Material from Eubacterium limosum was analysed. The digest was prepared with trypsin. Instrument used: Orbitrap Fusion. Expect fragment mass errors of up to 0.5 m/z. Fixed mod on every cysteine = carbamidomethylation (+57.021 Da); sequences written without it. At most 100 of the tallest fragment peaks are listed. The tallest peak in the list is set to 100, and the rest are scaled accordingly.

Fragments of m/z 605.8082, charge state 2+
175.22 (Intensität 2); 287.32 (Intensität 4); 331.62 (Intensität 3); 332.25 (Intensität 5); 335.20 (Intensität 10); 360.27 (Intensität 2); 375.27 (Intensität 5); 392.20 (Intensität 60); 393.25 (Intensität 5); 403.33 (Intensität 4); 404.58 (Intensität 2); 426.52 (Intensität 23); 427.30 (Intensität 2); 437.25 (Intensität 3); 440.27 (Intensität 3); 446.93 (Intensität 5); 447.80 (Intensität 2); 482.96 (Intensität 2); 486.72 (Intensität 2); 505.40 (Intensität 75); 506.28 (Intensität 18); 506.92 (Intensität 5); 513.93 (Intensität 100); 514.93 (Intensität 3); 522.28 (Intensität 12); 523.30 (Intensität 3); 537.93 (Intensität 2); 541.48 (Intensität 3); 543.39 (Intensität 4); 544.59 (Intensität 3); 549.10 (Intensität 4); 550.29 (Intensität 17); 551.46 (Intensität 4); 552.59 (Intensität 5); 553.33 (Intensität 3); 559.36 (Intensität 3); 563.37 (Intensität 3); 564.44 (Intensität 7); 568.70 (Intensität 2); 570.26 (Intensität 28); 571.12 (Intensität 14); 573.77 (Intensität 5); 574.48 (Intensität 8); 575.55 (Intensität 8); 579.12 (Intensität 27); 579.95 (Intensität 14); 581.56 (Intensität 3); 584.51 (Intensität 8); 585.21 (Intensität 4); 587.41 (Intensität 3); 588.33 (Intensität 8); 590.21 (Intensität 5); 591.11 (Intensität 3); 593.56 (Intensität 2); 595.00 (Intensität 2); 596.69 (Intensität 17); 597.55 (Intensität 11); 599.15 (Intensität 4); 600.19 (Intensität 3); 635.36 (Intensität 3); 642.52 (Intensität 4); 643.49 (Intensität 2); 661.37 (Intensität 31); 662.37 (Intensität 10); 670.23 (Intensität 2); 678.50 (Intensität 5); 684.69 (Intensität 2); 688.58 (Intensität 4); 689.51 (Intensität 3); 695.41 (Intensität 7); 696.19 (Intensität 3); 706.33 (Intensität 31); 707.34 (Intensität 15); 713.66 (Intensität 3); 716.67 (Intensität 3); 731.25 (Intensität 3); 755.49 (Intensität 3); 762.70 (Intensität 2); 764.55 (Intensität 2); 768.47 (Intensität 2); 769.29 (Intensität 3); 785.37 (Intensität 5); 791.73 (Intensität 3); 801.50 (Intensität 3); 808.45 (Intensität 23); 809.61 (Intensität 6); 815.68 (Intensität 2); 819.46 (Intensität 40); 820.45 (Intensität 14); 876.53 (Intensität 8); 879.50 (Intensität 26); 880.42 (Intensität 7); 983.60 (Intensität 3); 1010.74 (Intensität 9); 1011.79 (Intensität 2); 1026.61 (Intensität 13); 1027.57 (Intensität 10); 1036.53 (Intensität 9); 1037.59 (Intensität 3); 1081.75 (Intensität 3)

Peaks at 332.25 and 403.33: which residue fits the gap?
Difference 71.08, in line with alanine (A) (residue mass 71.04).

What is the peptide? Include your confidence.
AIFAM(ox)GVLGCR
Conf.: firm

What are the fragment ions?
y1	175.22
b3	332.25
y2	335.20
y3	392.20
y3+i	393.25
b4	403.33
y4	505.40
y4+i	506.28
y9^2	513.93
a5	522.28
b5	550.29
b5+i	551.46
y10^2	570.26
prec-H2O^2	596.69
y6	661.37
y6+i	662.37
b7	706.33
b7+i	707.34
b8-H2O	801.50
y7	808.45
y7+i	809.61
b8	819.46
b8+i	820.45
b9	876.53
y8	879.50
y8+i	880.42
y9	1026.61
y9+i	1027.57
b10	1036.53
b10+i	1037.59

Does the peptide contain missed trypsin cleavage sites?
There are none.